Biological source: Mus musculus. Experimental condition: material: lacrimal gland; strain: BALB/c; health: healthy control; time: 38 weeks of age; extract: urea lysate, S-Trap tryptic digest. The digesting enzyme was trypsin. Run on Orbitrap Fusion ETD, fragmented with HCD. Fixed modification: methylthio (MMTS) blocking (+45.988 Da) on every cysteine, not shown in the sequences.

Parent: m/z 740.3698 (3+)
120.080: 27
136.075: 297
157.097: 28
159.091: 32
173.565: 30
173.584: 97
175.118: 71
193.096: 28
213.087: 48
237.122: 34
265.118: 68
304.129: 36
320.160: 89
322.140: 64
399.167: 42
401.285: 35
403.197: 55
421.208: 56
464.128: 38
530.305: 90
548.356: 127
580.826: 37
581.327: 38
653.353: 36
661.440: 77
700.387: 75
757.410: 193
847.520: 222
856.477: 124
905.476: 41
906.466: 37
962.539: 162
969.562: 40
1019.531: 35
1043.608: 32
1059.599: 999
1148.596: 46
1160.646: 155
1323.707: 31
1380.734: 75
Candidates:
- GGCEAIVDTGTSLLVGPVEEVK | toss-up
Fragment annotation: 700.387 = y(6), 757.410 = y(7), 856.477 = y(8), 969.562 = y(9), 464.128 = b(5)
Likely co-fragmented peptide: VGYTPDWIFLLR/2 at m/z 740.40, with 157.097 = b(2), 175.118 = y(1), 320.160 = b(3), 401.285 = y(3), 421.208 = b(4), 548.356 = y(4), 661.440 = y(5), 847.520 = y(6), 1059.599 = y(8), 1160.646 = y(9), 1323.707 = y(10), 1380.734 = y(11)